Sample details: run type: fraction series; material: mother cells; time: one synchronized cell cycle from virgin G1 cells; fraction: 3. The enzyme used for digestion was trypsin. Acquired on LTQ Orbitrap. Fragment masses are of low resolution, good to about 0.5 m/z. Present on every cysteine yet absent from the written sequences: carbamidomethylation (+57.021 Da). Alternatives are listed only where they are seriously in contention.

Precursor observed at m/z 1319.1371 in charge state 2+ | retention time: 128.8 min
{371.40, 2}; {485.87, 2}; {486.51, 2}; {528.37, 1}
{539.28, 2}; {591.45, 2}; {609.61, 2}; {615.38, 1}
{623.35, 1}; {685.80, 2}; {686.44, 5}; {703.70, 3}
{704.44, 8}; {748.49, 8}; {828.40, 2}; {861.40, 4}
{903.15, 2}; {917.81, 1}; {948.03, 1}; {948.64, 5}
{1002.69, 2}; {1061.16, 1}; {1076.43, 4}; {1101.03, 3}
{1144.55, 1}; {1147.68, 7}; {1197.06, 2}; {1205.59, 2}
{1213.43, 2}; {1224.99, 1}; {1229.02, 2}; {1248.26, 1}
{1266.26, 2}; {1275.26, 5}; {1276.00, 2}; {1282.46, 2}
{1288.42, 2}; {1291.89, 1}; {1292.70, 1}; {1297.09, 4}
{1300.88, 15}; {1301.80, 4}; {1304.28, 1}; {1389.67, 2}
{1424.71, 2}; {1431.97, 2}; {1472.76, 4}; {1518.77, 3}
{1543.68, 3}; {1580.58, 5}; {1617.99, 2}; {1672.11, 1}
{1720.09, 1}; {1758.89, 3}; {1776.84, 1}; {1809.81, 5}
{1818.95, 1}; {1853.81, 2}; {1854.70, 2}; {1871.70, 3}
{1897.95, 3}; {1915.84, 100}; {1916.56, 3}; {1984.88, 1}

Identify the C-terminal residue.
R, that is, arginine.

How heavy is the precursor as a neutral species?
Take the m/z, subtract 1.00728, multiply what remains by 2, and you get 2636.260 Da.

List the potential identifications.
AMFSATIPSNVEEIAQSIMMDPVR, probability 99%

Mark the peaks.
y4 486.51, y6 +MM 748.49, y7 +I 861.40, y8 +S 948.64, y9 +Q 1076.43, y10 +A 1147.68, y13 +EEI 1518.77, y14 +V 1617.99, y17 +PSN 1915.84, y20^2+ +ATI 1101.03, y12-H2O^2+ 686.44, y17-H2O 1897.95, b6-H2O 591.45, b7-H2O 704.44, b10-H2O 1002.69, b14-H2O 1472.76, b15-H2O 1543.68, b17-H2O 1758.89

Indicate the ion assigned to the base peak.
It is y17 at m/z 1915.84: the last 17 residues (PSNVEEIAQSIMMDPVR), charge 1+.

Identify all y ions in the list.
y4, y6, y7, y8, y9, y10, y13, y14, y17 and y20.